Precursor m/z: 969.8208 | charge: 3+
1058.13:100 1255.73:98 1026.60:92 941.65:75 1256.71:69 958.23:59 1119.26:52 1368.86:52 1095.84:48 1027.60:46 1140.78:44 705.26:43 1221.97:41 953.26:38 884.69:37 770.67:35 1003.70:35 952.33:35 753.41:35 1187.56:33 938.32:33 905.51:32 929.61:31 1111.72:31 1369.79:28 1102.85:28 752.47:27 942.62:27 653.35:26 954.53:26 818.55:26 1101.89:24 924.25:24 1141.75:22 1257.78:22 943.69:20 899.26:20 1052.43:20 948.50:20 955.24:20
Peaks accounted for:
m/z 653.35: y5+
m/z 705.26: b7+
m/z 770.67: b14++
m/z 884.69: b16++
m/z 905.51: b9+
m/z 929.61: y7+
m/z 938.32: y15++
m/z 941.65: b17++
m/z 1026.60: y8+
m/z 1027.60: y8+ 13C
m/z 1140.78: y9+
m/z 1141.75: y9+ 13C
m/z 1187.56: y20++
m/z 1255.73: y10+
m/z 1256.71: y10+ 13C
m/z 1368.86: y11+
m/z 1369.79: y11+ 13C
Best candidate: AKGYDGISIQQTNYIDNPYIYETLK
Confidence: 0.90
Molecular formula: C132H199N31O43
Theoretical neutral mass: 2906.4338 Da
Matched intensity: 51%
Cleavages seen: 10 of 24
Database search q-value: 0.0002
Measured neutral mass: 2906.441 Da

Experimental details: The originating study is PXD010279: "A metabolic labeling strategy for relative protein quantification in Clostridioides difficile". Origin (species): Clostridioides difficile 630. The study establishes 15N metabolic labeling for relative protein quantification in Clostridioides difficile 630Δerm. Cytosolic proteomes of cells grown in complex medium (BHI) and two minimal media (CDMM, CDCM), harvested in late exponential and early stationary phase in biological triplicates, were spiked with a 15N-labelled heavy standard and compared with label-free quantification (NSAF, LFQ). The sample: strain: 630Δerm; material: cells; extract: cytosolic protein fraction; medium: brain heart infusion (BHI) complex medium; time: late exponential phase; internal standard: 15N-labelled cells grown on 15N-CDCM. The proteins underwent trypsin digestion. Fragmentation: CID; instrument: LTQ Orbitrap Velos. Expect fragment mass errors of up to 0.5 m/z.